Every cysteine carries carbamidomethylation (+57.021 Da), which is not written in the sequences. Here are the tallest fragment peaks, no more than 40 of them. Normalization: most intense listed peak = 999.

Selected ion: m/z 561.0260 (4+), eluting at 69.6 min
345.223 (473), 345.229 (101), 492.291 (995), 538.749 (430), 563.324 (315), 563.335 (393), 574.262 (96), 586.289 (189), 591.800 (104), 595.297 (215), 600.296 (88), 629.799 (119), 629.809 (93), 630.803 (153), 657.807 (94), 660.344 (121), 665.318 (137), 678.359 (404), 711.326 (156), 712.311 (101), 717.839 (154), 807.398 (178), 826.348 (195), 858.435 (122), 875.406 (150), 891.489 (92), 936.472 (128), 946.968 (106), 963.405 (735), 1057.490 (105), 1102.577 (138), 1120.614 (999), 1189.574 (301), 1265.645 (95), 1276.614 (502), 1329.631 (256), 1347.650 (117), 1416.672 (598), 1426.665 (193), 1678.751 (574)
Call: DHPGQSGFHLLSASEDAFVAR, probability 99%
PTMs: none
Molecular formula: C98H145N29O32
Theoretical neutral mass: 2240.0610 Da
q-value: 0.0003
Explained peaks:
* 345.223 = y3
* 492.291 = y4
* 563.335 = y5
* 678.359 = y6
* 807.398 = y7
* 826.348 = b8
* 963.405 = b9
* 538.749 = b10 2+
* 1189.574 = b11
* 595.297 = b11 2+
* 1276.614 = b12
* 1347.650 = b13
* 717.839 = b14 2+
* 1678.751 = b16
* 875.406 = b17 2+
* 660.344 = y6-H2O
* 586.289 = b11-H2O 2+
* 629.799 = b12-H2O 2+
* 1329.631 = b13-H2O
* 665.318 = b13-H2O 2+
* 1416.672 = b14-H2O
* 574.262 = internal PGQSGF

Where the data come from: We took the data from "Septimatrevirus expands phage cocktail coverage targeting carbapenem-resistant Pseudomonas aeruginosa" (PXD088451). For digestion, trypsin was used. Data acquired on timsTOF HT.